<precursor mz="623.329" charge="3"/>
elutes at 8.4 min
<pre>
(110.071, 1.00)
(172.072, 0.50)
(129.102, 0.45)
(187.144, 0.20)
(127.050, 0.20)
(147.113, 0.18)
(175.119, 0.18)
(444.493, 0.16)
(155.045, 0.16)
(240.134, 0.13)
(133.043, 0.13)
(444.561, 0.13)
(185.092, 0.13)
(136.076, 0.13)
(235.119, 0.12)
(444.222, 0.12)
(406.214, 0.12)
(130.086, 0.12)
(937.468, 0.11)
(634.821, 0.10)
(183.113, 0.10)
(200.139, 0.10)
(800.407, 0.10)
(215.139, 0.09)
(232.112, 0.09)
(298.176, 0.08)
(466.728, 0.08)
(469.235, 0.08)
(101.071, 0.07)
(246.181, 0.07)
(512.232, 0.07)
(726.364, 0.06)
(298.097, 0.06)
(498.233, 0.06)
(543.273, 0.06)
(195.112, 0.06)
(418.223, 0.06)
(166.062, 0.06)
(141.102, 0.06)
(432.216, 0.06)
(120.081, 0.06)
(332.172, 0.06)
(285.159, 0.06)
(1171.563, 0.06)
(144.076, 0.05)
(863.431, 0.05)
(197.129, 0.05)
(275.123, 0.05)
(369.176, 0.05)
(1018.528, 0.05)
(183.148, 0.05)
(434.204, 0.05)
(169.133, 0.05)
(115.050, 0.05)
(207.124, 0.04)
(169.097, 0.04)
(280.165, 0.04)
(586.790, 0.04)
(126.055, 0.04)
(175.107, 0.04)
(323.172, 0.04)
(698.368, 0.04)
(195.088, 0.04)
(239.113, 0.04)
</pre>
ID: GNLTTLPPHHGTVHC[Carbamidomethyl]VK - 0.99
PTMs: carbamidomethylation on C15
Calculated monoisotopic mass: 1866.9523 Da
Bonds covered: 10 of 16
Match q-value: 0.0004
Observed mass: 1866.965 Da
Residues the ladder does not order: G1-N2, T4-L6, P8-H9, G11-V13
Peak assignments:
147.113,y1 +K
246.181,y2 +V
406.214,y3 +C[Carbamidomethyl]
543.273,y4 +H
800.407,y7 +GTV
937.468,y8 +H
469.235,y8++
1171.563,y10 +PH
634.821,y11++ +P
172.072,b2 +GN
285.159,b3 +L
129.102,y1-H2O
130.086,y1-NH3
726.364,y6-NH3
155.045,b2-NH3
369.176,b4-NH3
144.076,a2
187.144,internal LT-CO
195.088,internal HG
195.112,internal PP
197.129,internal LT-H2O
207.124,internal PH-CO
215.139,internal LT
235.119,internal PH
275.123,internal HH
298.097,internal HC[Carbamidomethyl]
332.172,internal PPH
110.071,H immonium
133.043,C(cam) immonium

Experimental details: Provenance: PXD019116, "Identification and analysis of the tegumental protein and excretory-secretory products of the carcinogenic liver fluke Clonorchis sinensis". Species in the dataset: Rattus norvegicus and Clonorchis sinensis. Proteome characterisation of adult Clonorchis sinensis liver flukes, a carcinogenic parasite, to find excretory-secretory products, tegument proteins and outer surface proteins. Three fractions were each analysed once: 6-h culture supernatant, sequentially extracted tegument, and surface-biotinylated proteins purified by streptavidin. The sample: time: adult stage. Proteolysis: trypsin. Instrument for these spectra: LTQ Orbitrap Elite.